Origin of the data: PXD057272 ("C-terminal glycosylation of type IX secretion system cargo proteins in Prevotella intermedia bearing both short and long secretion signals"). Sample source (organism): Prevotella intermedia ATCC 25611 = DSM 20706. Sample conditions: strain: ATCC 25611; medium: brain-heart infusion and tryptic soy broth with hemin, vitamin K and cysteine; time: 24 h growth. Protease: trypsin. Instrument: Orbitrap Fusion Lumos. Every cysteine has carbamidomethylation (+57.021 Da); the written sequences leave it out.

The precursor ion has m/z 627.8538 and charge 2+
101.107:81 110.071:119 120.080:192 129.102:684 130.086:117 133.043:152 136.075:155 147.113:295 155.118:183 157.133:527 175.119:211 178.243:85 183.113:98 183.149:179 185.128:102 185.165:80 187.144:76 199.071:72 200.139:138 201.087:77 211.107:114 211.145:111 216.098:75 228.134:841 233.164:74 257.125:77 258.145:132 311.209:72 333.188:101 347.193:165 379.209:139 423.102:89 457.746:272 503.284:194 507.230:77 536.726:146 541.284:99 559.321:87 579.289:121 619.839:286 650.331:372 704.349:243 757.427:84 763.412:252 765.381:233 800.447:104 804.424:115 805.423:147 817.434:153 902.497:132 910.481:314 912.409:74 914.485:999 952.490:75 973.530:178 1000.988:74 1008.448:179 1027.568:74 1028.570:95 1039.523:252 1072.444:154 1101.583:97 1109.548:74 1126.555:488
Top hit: INLPIYAHGTR, probability 99%
Mods: none
Monoisotopic mass: 1253.6881 Da
Matched intensity: 30%
Cleavages seen: 7 of 10
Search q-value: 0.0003
Order not fixed by the main ion series: I1-N2, A7-H8, G9-T10
Fragment annotation: 175.12 y1, 333.19 y3, 541.28 y5, 704.35 y6, 817.43 y7, 914.49 y8, 457.75 y8 2+, 1027.57 y9, 228.13 b2, 211.11 b2-NH3, 200.14 a2, 110.07 imm H, 136.08 imm Y
Probably mixed in: AICM[+15.9949]DFGVAEK/2 at m/z 628.79, with 147.11 y1, 185.13 b2, 347.19 y3, 503.28 y5, 765.38 y7, 912.41 y8, 1072.44 y9